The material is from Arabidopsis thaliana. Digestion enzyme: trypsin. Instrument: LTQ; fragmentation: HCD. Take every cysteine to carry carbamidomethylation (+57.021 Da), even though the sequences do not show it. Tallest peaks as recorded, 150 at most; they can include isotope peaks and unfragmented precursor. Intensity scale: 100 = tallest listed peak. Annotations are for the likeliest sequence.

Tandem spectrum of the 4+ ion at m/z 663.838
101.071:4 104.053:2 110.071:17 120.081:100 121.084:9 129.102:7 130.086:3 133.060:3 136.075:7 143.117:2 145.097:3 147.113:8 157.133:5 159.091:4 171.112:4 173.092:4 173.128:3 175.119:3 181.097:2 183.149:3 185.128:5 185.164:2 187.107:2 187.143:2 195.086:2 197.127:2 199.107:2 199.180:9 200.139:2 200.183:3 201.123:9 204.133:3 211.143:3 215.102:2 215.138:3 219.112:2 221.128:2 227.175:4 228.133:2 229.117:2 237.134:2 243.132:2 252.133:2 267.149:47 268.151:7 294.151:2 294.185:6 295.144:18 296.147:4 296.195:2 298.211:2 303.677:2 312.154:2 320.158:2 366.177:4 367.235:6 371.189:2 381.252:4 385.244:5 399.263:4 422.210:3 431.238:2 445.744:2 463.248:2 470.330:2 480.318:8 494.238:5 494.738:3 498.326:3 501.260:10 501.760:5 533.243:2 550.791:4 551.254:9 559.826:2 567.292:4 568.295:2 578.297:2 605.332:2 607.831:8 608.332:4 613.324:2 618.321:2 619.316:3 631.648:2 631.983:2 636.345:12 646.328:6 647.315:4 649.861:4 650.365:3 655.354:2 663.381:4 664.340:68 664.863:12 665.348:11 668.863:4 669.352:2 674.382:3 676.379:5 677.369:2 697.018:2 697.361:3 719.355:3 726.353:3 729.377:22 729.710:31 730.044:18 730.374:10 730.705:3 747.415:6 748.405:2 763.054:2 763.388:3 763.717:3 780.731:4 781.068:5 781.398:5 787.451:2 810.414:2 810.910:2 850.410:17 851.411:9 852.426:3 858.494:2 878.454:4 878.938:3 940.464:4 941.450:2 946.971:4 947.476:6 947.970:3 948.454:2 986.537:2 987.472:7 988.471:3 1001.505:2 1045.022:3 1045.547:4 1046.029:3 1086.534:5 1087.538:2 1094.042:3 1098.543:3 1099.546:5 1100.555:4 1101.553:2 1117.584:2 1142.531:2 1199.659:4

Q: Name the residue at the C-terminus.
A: Lysine (K)

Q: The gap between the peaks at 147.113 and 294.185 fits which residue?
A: The spacing of 147.072 matches phenylalanine (F), whose residue mass is 147.068.

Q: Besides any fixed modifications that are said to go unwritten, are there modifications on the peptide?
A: Modifications to report: none.

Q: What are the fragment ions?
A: 101.071 (Imm-Q); 110.071 (Imm-H); 120.081 (Imm-F); 121.084 (Imm-F M+1); 129.102 (y1-H2O); 130.086 (y1-NH3); 145.097 (AT-CO internal); 147.113 (y1); 157.133 (LA-CO internal); 171.112 (TP-CO internal); 173.092 (AT internal); 173.128 (SL-CO internal); 181.097 (TP-H2O internal); 185.128 (LA internal); 195.086 (HG internal); 197.127 (PV internal); 199.107 (TP internal); 200.139 (QV-CO internal); 201.123 (SL internal); 219.112 (FA internal); 228.133 (QV internal); 229.117 (DL internal); 237.134 (VH internal); 267.149 (a2); 268.151 (a2 M+1); 294.185 (y2); 295.144 (b2); 296.147 (b2 M+1); 320.158 (FAT internal); 366.177 (b3); 431.238 (PPVH internal); 494.238 (y8^2+); 494.738 (y8^2+ M+1); 567.292 (y4); 568.295 (y4 M+1); 613.324 (b12^2+); 631.648 (y17^3+); 631.983 (y17^3+ M+1); 697.018 (y19^3+); 729.377 (y20^3+); 729.710 (y20^3+ M+1); 730.044 (y20^3+ M+2); 730.374 (y20^3+ M+3); 763.054 (y21^3+); 763.388 (y21^3+ M+1); 763.717 (y21^3+ M+2); 850.410 (y7); 851.411 (y7 M+1); 878.454 (y16^2+); 946.971 (y17^2+); 947.476 (y17^2+ M+1); 947.970 (y17^2+ M+2); 987.472 (y8); 988.471 (y8 M+1); 1045.022 (y19^2+); 1086.534 (y9); 1087.538 (y9 M+1)

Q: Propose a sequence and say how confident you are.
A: FFATPPVHGSLANQVVHPADLCFK (0.99)